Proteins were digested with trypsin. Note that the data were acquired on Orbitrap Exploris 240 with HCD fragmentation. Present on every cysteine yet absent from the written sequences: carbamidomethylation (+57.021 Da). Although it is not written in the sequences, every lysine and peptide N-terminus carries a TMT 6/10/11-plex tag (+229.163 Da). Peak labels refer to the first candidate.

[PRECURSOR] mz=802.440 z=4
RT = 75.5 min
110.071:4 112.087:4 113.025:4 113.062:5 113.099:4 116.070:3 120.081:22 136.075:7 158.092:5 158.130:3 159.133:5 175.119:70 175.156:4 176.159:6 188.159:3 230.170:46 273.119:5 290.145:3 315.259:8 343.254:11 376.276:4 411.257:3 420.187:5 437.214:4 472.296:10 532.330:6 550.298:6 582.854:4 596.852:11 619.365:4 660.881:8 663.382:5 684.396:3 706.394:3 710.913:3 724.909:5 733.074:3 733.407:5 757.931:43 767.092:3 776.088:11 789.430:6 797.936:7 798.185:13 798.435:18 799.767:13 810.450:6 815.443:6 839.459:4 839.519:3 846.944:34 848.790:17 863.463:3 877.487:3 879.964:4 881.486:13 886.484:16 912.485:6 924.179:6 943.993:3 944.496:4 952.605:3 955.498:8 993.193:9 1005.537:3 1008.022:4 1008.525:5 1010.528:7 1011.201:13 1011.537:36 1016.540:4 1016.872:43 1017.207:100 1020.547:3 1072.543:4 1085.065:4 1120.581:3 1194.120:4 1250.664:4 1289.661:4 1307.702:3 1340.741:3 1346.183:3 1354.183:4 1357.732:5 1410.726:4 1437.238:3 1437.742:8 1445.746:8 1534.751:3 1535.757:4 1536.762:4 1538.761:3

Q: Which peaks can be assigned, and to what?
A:
* 112.087 = imm(R-NH3)
* 120.081 = imm(F)
* 158.092 = y1-NH3
* 175.119 = y1
* 230.170 = cleaved tag
* 273.119 = y2-NH3
* 290.145 = y2
* 315.259 = a1
* 343.254 = b1
* 420.187 = y3-NH3
* 437.214 = y3
* 472.296 = b2
* 532.330 = b5^2
* 550.298 = y4
* 596.852 = b6^2
* 619.365 = b3
* 660.881 = b7^2
* 663.382 = y5
* 684.396 = y9^2
* 706.394 = b4
* 724.909 = b8^2
* 733.074 = b12^3
* 733.407 = b12^3 isotope
* 757.931 = y10^2
* 776.088 = b13^3
* 789.430 = b9^2
* 797.936 = parent-H2O^4
* 798.185 = parent-NH3^4
* 798.435 = parent-NH3^4 isotope
* 799.767 = b14^3
* 810.450 = y6
* 815.443 = y11^2
* 846.944 = b10^2
* 848.790 = b15^3
* 863.463 = y17^3
* 879.964 = y12^2
* 881.486 = y7
* 886.484 = b16^3
* 912.485 = y18^3
* 924.179 = b17^3
* 943.993 = y13^2
* 944.496 = y13^2 isotope
* 955.498 = y19^3
* 1008.022 = y14^2
* 1008.525 = y14^2 isotope
* 1010.528 = y8
* 1011.537 = b19^3
* 1072.543 = y15^2

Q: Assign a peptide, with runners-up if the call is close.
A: IEFSKEQQEDFKEAFLLFDR
Match probability: 0.99

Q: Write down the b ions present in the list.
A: b1, b2, b3, b4, b5, b6, b7, b8, b9, b10, b12, b13, b14, b15, b16, b17 and b19.

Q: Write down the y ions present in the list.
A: y1, y2, y3, y4, y5, y6, y7, y8, y9, y10, y11, y12, y13, y14, y15, y17, y18 and y19.

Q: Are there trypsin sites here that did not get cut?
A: 2 missed, following K5 and K12.